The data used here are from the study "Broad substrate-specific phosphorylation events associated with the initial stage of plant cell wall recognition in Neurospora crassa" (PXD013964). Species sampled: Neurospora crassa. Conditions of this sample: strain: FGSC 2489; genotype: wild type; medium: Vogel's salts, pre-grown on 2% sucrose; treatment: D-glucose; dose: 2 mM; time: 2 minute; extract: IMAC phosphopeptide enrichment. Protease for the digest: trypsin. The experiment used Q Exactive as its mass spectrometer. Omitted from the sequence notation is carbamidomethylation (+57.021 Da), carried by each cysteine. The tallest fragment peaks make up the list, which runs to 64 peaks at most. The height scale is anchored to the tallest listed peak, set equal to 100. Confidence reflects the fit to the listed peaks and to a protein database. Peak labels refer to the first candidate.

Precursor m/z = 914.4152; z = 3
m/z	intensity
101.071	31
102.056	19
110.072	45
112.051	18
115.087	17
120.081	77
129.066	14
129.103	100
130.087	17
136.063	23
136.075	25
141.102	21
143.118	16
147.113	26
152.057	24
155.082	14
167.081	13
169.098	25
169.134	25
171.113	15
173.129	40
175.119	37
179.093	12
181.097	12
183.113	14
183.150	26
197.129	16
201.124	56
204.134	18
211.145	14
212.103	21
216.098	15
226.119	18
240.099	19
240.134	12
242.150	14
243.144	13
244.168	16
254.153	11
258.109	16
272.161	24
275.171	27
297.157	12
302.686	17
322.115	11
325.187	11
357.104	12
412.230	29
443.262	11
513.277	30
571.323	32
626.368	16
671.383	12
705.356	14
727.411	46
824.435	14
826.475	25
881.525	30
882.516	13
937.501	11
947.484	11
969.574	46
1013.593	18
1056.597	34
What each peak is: 129.103 [y1-H2O]; 120.081 [immonium F]; 727.411 [y7]; 110.072 [immonium H]; 101.071 [immonium Q]; 513.277 [y5]; 412.230 [y4]; 275.171 [y3]; 147.113 [y1]; 826.475 [y8]; 102.056 [immonium E]; 204.134 [y2]; 226.119 [b2-NH3]; 130.087 [y1-NH3]; 626.368 [y6]; 705.356 [b6]; 243.144 [b2]; 947.484 [b8]; 443.262 [b4]; 937.501 [y9-NH3]
Suggested sequence: KNTVFDLEGS[Phospho]DDEQEQVTLTHAGK - 98%
Bond coverage: 12 of 23 | Source protein: rRNA maturation protein (NCU07393, Q7S1M1) | Location: 150-173 | Measured neutral mass: 2740.224 Da